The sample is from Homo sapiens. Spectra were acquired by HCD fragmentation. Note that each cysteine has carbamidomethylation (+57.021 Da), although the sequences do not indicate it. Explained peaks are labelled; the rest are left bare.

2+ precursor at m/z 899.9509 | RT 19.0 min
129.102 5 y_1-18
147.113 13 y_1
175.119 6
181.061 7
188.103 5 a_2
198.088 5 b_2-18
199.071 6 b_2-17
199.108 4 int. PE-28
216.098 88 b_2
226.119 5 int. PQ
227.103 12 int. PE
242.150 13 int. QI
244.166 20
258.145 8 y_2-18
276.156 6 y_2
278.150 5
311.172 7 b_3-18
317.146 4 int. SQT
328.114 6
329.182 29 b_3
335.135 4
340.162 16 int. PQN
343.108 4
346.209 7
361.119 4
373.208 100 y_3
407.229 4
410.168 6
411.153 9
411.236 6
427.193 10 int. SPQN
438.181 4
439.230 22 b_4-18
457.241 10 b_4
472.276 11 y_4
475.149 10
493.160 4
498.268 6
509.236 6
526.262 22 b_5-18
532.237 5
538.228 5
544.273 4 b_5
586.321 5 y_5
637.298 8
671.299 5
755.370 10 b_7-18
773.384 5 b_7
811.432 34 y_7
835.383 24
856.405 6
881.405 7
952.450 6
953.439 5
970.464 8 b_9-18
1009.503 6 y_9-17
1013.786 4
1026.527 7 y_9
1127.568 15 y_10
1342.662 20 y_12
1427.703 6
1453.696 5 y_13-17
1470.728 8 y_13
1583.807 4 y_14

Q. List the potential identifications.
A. SQIQSQTQSPQNVPEK (almost certain)

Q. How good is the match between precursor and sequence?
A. Computed m/z 899.9501, giving +0.9 ppm error.

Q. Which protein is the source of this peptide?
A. Gamma-adducin (ADD3, Q9UEY8), residues 592 to 607.

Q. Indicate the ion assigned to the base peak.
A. m/z 373.208 is assigned as y_3, that is, the last 3 residues (PEK), charge 1+.